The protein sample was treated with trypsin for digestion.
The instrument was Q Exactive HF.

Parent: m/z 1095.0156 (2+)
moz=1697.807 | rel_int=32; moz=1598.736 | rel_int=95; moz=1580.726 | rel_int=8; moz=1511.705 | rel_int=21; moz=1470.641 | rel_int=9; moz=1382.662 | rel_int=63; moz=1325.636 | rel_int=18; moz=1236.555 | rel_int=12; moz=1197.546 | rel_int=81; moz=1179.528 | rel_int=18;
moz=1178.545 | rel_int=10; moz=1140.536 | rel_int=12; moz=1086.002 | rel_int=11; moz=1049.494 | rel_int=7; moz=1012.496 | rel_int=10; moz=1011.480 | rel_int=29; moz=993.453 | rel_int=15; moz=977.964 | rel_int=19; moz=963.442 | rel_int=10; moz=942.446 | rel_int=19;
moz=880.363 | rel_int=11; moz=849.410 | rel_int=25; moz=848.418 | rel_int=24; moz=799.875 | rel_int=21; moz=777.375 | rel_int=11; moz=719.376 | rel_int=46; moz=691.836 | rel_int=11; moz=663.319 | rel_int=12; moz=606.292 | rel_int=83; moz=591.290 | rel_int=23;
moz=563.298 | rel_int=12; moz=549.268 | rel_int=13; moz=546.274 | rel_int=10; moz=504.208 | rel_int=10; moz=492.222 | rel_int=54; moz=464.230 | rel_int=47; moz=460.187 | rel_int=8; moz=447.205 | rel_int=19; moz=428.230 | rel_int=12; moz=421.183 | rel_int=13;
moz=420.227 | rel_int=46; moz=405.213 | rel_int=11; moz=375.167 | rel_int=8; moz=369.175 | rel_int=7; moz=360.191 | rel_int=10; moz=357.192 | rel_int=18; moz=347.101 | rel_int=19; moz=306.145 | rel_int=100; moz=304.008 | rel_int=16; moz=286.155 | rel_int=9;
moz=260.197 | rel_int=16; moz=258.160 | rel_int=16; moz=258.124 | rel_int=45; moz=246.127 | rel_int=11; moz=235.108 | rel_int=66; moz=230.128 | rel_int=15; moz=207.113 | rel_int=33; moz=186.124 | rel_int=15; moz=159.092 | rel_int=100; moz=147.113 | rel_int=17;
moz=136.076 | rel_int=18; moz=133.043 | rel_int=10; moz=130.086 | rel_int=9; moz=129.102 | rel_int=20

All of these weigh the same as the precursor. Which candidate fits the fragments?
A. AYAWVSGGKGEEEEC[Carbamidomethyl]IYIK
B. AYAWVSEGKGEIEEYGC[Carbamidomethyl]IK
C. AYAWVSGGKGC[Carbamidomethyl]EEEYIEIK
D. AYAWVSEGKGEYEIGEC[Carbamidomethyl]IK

Which one? D, AYAWVSEGKGEYEIGEC[Carbamidomethyl]IK. b and y ions with a match: 13 for A, 23 for B, 13 for C and 26 for D.

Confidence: very strong
Ion assignments:
mz,ion
129.10,y1-H2O
130.09,y1-NH3
133.04,immonium C(cam)
136.08,immonium Y
147.11,y1
159.09,immonium W
186.12,GK internal
207.11,a2
230.13,AW-CO internal
235.11,b2
258.12,AW internal
258.16,WV-CO internal
260.20,y2
286.16,WV internal
306.15,b3
347.10,GEC[Carbamidomethyl] internal
357.19,AWV internal
420.23,y3
460.19,IGEC[Carbamidomethyl] internal
464.23,a4
492.22,b4
549.27,y4
563.30,a5
591.29,b5
606.29,y5
663.32,y11^2
691.84,y12^2
719.38,y6
799.88,y14^2
848.42,y7
849.41,y15^2
942.45,y16^2
977.96,y17^2
1011.48,y8
1086.00,precursor-H2O^2
1178.55,b11
1179.53,y10-H2O
1197.55,y10
1325.64,y11
1382.66,y12
1470.64,b13
1511.71,y13
1580.73,y14-H2O
1598.74,y14
1697.81,y15